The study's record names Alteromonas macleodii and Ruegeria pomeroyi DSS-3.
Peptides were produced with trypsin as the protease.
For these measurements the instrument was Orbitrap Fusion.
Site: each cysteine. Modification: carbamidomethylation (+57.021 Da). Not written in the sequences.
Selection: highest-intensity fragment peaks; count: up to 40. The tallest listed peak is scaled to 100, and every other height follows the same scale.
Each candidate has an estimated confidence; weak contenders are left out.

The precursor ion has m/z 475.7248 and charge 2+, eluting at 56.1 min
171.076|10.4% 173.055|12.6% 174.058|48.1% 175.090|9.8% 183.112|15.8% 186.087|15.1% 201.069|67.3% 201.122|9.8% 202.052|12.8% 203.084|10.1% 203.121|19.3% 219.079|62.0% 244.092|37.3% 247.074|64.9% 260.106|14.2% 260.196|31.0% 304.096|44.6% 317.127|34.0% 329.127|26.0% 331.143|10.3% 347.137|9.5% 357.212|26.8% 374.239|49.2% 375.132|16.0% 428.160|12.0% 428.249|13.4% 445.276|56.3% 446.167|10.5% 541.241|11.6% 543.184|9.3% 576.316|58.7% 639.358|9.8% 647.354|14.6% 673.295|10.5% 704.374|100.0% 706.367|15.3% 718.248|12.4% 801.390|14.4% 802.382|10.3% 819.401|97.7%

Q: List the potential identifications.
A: {"MDGAMANLK": 0.99}

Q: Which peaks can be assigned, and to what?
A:
DG internal	173.055
AM-28 internal	175.090
AN internal	186.087
AM internal	203.084
a2	219.079
DGA internal	244.092
b2	247.074
GAM internal	260.106
y2	260.196
b3	304.096
MAN internal	317.127
GAMA internal	331.143
a4	347.137
y3-17	357.212
y3	374.239
b4	375.132
y4-17	428.249
y4	445.276
y5	576.316
y6	647.354
y7	704.374
y8-18	801.390
y8-17	802.382
y8	819.401

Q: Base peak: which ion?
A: That's y7 at m/z 704.374, in other words the last 7 residues (GAMANLK), charge 1+.

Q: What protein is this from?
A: Ribosome-recycling factor (frr, Q5LSV2, Ruegeria pomeroyi), residues 16 to 24.

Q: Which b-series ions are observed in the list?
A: b2, b3 and b4.